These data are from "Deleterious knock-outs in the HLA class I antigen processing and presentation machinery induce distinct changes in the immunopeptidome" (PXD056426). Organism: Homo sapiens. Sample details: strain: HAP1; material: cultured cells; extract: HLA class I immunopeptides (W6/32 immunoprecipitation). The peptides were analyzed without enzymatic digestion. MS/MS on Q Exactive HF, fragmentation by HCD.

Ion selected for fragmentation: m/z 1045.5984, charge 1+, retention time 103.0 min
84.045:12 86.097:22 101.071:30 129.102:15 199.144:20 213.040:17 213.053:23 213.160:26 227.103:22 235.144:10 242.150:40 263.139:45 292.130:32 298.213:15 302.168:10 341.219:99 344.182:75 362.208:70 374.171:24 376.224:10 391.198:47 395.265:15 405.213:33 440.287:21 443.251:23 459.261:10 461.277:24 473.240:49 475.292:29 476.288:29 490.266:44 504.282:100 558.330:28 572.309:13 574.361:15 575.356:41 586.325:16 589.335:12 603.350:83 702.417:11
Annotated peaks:
344.182 → y_3
443.251 → y_4
213.160 → b_2
341.219 → b_3
504.282 → b_4
603.350 → b_5
702.417 → b_6
586.325 → b_5-17
476.288 → a_4
575.356 → a_5
362.208 → int. YVV
391.198 → int. QYV
405.213 → int. LQY
459.261 → int. YVVP
490.266 → int. QYVV
84.045 → immonium E-18
86.097 → immonium L/I
101.071 → immonium Q
Best candidate: VLQYVVPEV
ID confidence: very strong, 99%
Other contenders: none found
Mods: none
Elemental formula: C50H80N10O14
Theoretical neutral mass: 1044.5855 Da
Precursor error: +5.3 ppm
Matched intensity: 61%
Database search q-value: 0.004
Taxon: Homo sapiens
Observed mass: 1044.591 Da